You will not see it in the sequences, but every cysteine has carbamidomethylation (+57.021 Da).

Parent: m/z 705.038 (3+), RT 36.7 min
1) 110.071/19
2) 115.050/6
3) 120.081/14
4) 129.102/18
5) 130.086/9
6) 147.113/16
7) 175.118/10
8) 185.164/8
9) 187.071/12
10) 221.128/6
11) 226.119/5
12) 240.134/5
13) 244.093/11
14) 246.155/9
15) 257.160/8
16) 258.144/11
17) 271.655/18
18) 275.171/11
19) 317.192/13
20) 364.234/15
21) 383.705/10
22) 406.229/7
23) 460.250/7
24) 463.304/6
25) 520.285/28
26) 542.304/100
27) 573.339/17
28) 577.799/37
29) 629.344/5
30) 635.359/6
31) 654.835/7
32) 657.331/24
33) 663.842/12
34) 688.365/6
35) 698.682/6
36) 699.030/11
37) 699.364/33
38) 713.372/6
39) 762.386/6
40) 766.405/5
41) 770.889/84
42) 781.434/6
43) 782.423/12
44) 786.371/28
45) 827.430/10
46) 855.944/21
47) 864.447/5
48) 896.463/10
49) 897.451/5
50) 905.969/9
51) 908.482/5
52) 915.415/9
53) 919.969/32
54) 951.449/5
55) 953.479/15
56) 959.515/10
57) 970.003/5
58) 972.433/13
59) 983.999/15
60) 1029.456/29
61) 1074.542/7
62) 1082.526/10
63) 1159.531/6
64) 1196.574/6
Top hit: RRLQQELDDATVDLGQQK
Estimated probability: 0.99
PTMs: none
Monoisotopic mass: 2112.0923 Da
Matched intensity: 48%
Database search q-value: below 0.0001
Species: Mus musculus
Peak labels: y1-18 (129.10), y1-17 (130.09), y1 (147.11), int DA (187.07), y2-18 (257.16), y2-17 (258.14), y2 (275.17), b6^2+ (406.23), y4 (460.25), b8^2+ (520.29), y5 (573.34), b9^2+ (577.80), b11-18^2+ (654.84), b11^2+ (663.84), y6 (688.37), precursor-18^3+ (699.03), precursor-17^3+ (699.36), b12^2+ (713.37), b13^2+ (770.89), b14^2+ (827.43), b15^2+ (855.94), b16^2+ (919.97), y9 (959.52), y17-18^2+ (970.00), b17^2+ (984.00), y10 (1074.54)

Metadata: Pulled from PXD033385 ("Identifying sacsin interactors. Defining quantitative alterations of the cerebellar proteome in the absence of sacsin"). Organisms in this study: Homo sapiens and Mus musculus. The proteins had been digested by trypsin. Fragmentation was carried out by HCD.